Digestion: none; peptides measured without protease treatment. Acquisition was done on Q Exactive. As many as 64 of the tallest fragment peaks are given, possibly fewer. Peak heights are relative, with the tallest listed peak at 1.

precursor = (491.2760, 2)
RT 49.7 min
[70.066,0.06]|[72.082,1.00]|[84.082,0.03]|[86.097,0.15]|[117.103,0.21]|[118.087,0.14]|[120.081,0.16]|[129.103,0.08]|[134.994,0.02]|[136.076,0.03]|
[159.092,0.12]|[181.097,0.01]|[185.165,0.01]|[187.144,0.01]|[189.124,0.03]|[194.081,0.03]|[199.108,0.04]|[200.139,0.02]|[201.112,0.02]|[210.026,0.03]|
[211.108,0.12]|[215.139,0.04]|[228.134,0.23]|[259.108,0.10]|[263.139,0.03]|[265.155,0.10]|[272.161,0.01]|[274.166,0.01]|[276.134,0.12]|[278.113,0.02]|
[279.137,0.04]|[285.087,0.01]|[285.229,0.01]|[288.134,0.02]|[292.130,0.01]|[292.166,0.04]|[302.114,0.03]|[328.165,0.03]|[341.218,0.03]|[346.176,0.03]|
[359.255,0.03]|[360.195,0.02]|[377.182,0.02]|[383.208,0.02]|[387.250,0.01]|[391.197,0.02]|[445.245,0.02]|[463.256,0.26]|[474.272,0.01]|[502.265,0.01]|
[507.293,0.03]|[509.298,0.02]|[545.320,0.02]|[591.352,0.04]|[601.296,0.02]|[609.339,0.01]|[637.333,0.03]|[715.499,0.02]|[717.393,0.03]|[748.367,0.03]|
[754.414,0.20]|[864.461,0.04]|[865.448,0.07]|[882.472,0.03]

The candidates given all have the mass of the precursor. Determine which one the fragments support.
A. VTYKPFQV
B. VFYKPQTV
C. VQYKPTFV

Choice C (VQYKPTFV). Series b and y, matched ions: 3 for A, 3 for B and 10 for C.

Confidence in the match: secure, 99%
Peaks accounted for:
ion	m/z
Imm-P	70.066
Imm-V	72.082
Imm-K-NH3	84.082
y1	118.087
Imm-F	120.081
Imm-Y	136.076
internal PT-H2O	181.097
internal PT	199.108
a2	200.139
b2-NH3	211.108
b2	228.134
y2	265.155
internal QY	292.130
internal YK	292.166
internal PTF-H2O	328.165
internal PTF	346.176
b3	391.197
y4-H2O	445.245
y4	463.256
internal KPTF	474.272
b4-NH3	502.265
y5	591.352
b6	717.393
y6	754.414
b7	864.461
y7-NH3	865.448
y7	882.472